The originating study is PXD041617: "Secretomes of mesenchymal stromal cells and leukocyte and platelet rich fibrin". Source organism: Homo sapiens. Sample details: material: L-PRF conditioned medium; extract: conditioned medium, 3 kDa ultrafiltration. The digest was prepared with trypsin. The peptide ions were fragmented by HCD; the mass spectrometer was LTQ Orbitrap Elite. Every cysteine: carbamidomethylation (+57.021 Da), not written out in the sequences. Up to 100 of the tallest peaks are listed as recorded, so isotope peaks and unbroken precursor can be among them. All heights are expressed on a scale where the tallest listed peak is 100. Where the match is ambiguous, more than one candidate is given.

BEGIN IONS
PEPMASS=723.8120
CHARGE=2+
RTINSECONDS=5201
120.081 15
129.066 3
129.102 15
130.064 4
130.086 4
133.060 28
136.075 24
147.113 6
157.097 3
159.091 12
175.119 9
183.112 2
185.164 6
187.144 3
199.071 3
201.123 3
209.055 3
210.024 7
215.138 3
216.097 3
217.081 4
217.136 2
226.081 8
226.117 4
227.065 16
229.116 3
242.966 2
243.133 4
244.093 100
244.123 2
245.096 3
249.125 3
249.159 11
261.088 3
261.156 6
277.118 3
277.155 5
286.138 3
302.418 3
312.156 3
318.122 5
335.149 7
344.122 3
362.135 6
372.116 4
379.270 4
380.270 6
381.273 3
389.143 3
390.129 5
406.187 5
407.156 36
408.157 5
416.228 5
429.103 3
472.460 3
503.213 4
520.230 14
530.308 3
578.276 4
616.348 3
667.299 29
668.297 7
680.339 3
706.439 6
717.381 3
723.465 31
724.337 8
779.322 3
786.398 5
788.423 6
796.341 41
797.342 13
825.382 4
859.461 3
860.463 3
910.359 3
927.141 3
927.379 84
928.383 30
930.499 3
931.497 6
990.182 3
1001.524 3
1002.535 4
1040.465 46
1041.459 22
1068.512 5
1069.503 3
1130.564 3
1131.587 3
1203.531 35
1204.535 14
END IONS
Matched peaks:
120.081 imm. F
136.075 imm. Y
175.119 y1
216.097 a2
226.081 b2-H2O
227.065 b2-NH3
244.093 b2
245.096 b2 13C
249.125 int EF-CO
249.159 int YL-CO
261.088 int ME
277.118 int EF
277.155 int YL
318.122 y2-NH3
335.149 y2
389.143 b3-H2O
390.129 b3-NH3
406.187 y3
407.156 b3
408.157 int MEF
503.213 b4-NH3
667.299 y5
668.297 y5 13C
779.322 y6-NH3
796.341 y6
797.342 y6 13C
910.359 b7-NH3
927.379 b7
928.383 b7 13C
1040.465 y8
1203.531 y9
1204.535 y9 13C
Proposed peptides:
1. DQYLMEFNACR, probability 99%
PTMs: only the fixed ones; Error: +1.8 ppm; Intensity explained: 63%; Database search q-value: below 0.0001; Protein's organism: Homo sapiens; Measured neutral mass: 1445.609 Da; Peptide ends: one end was not made by the enzyme